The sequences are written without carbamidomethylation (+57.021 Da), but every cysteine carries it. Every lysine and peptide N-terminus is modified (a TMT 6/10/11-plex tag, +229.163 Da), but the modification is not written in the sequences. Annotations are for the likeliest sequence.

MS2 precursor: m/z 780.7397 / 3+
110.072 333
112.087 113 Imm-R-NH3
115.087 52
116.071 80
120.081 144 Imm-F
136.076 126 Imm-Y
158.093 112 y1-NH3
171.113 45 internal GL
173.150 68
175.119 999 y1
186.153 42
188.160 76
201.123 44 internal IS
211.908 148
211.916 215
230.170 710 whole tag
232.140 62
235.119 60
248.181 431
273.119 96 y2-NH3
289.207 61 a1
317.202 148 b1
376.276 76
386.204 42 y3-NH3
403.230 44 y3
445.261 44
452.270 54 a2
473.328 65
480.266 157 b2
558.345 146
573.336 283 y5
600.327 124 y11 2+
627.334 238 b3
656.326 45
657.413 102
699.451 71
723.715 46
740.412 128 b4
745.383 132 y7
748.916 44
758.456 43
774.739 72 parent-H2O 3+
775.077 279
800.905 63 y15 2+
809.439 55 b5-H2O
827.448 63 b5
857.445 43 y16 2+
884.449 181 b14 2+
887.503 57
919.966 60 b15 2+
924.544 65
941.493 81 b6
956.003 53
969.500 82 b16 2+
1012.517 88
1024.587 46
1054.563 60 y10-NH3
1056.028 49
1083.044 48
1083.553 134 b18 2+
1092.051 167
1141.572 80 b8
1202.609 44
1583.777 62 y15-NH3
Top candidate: SYFISNAEQGLRGDAVLDR
Certainty: 99%
Competing matches: -
Modifications: only the fixed ones; Precursor mass error: -4.3 ppm; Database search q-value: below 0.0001; Observed mass: 2339.197 Da; Residues whose order the peaks leave open: A7-E8, Q9-R12, G13-D14, L17-D18
Probable second peptide in the scan: ASGIVTEEEGLTSHAAVIGLR, charge 3, m/z 780.43; its peaks: 445.261 (b3), 558.345 (b4), 657.413 (b5), 699.451 (y7), 758.456 (b6), 887.503 (b7), 1024.587 (y10), 1202.609 (b10)

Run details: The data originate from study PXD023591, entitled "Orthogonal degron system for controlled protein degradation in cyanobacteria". Sample from Synechococcus elongatus PCC 7942 = FACHB-805. The proteins were cleaved with trypsin.